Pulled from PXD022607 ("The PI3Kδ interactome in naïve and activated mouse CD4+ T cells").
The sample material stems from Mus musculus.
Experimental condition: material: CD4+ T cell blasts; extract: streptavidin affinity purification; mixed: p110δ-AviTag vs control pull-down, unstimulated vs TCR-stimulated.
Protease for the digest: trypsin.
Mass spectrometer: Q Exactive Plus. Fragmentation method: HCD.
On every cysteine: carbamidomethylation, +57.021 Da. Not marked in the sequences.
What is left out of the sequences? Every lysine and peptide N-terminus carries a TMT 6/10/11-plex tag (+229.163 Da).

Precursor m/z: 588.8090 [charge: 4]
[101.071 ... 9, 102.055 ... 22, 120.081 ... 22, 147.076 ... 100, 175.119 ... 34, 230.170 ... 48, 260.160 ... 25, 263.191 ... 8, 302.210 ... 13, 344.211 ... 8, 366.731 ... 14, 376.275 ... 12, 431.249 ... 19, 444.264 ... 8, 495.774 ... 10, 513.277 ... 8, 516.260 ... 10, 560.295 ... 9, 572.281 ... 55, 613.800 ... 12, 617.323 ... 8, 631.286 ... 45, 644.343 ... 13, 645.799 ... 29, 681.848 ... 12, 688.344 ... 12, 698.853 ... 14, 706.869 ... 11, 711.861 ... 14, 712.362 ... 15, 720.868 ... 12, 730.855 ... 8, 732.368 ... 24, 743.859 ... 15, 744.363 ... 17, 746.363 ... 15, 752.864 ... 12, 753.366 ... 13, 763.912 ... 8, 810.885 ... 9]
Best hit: NSFREQLEEEEEAKR
Reliability: high, 99%
Alternative assignments: -
Modified residues: only the fixed ones
Mass error: -2.3 ppm
Intensity explained: 33%
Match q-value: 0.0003
Taxon: Mus musculus
Observed mass: 2351.207 Da
Interpreted peaks:
[101.071 ... 9 immonium Q, 102.055 ... 22 immonium E, 120.081 ... 22 immonium F, 147.076 ... 100 none, 175.119 ... 34 y1, 230.170 ... 48 whole tag, 260.160 ... 25 none, 263.191 ... 8 none, 302.210 ... 13 y3++, 344.211 ... 8 b1, 366.731 ... 14 y4++, 376.275 ... 12 none, 431.249 ... 19 b2, 444.264 ... 8 none, 495.774 ... 10 y6++, 513.277 ... 8 none, 516.260 ... 10 none, 560.295 ... 9 y7++, 572.281 ... 55 none, 613.800 ... 12 none, 617.323 ... 8 b8++, 631.286 ... 45 none, 644.343 ... 13 none, 645.799 ... 29 none, 681.848 ... 12 b9++, 688.344 ... 12 none, 698.853 ... 14 none, 706.869 ... 11 none, 711.861 ... 14 none, 712.362 ... 15 none, 720.868 ... 12 none, 730.855 ... 8 none, 732.368 ... 24 none, 743.859 ... 15 none, 744.363 ... 17 none, 746.363 ... 15 b10++, 752.864 ... 12 none, 753.366 ... 13 none, 763.912 ... 8 none, 810.885 ... 9 b11++]